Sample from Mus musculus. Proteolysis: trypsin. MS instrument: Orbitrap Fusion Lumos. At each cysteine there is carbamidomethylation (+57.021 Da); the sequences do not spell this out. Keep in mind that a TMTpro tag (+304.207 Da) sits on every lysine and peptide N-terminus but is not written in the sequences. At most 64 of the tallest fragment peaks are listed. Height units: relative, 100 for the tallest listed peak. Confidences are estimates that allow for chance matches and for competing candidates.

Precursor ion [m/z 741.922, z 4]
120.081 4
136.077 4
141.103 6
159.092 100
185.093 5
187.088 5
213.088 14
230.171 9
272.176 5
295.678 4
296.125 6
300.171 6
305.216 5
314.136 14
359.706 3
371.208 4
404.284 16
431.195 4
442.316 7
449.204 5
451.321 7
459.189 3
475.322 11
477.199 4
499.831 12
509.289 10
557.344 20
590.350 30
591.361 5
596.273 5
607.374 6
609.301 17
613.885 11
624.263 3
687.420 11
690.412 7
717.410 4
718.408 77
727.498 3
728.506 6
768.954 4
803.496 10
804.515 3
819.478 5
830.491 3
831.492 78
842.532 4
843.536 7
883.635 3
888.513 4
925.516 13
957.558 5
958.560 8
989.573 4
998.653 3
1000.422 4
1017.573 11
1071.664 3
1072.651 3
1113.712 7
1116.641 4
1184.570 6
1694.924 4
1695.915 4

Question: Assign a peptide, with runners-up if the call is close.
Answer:
1) VADQLWVPDTYFLNDKK [99%]

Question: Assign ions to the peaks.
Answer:
* 159.092 = immonium W
* 831.492 = b5
* 718.408 = b4
* 590.350 = b3
* 404.284 = b1
* 314.136 = int PDT
* 213.088 = int PD
* 499.831 = y3²⁺
* 1017.573 = b6
* 475.322 = b2
* 803.496 = a5
* 442.316 = y2²⁺
* 690.412 = a4
* 451.321 = y1
* 300.171 = int LW
* 296.125 = int PDT-H2O
* 305.216 = intact tag
* 272.176 = int LW-CO
* 185.093 = int PD-CO
* 1116.641 = b7
* 120.081 = immonium F
* 477.199 = int PDTY
* 136.077 = immonium Y
* 989.573 = a6
* 998.653 = y3

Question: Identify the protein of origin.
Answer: Gamma-aminobutyric acid receptor subunit beta-1 (Gabrb1, P50571), residues 112 to 128; the same sequence is also encoded elsewhere (other genes: 2).

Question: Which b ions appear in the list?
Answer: b1, b2, b3, b4, b5, b6 and b7.

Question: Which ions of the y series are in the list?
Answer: y1, y2 and y3.